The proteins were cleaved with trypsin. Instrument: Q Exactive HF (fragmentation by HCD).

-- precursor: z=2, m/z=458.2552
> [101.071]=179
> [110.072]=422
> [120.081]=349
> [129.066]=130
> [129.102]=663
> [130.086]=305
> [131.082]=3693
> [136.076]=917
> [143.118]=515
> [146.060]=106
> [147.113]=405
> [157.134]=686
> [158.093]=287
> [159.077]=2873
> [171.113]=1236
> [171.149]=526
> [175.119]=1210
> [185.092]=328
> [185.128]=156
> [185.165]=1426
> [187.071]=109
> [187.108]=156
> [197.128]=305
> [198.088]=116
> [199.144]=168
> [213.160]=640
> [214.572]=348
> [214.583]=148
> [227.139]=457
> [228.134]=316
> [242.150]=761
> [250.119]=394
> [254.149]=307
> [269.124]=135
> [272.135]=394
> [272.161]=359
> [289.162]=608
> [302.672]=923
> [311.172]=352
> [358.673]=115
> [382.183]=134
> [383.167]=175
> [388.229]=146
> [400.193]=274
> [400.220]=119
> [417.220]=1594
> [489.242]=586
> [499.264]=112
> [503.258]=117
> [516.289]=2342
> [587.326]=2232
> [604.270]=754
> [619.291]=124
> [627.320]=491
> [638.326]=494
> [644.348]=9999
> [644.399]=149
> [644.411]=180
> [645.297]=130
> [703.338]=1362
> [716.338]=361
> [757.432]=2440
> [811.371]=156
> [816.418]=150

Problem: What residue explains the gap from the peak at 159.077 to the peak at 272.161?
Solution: Spacing 113.084 -> leucine or isoleucine (L/I), residue mass 113.084.

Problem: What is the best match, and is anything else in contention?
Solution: SALGAVQNR [99%]

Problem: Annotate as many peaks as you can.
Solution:
- Q immonium, 101.071
- GA internal, 129.066
- a2, 131.082
- LG-CO internal, 143.118
- AL-CO internal, 157.134
- y1-NH3, 158.093
- b2, 159.077
- LG internal, 171.113
- y1, 175.119
- AL internal, 185.128
- VQ internal, 228.134
- ALG internal, 242.150
- b3-H2O, 254.149
- y2-NH3, 272.135
- b3, 272.161
- y2, 289.162
- b4-H2O, 311.172
- y3-NH3, 400.193
- b5, 400.220
- y3, 417.220
- y4-NH3, 499.264
- y4, 516.289
- y5, 587.326
- y6-NH3, 627.320
- y6, 644.348
- y7, 757.432

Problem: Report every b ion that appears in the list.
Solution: b2, b3 and b5.

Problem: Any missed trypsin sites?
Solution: Zero.

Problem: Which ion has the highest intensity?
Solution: Assignment for m/z 644.348: y6, i.e. the last 6 residues (GAVQNR), charge 1+.

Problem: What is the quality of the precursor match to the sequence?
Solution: We calculate m/z 458.2540, so the error is +2.7 ppm.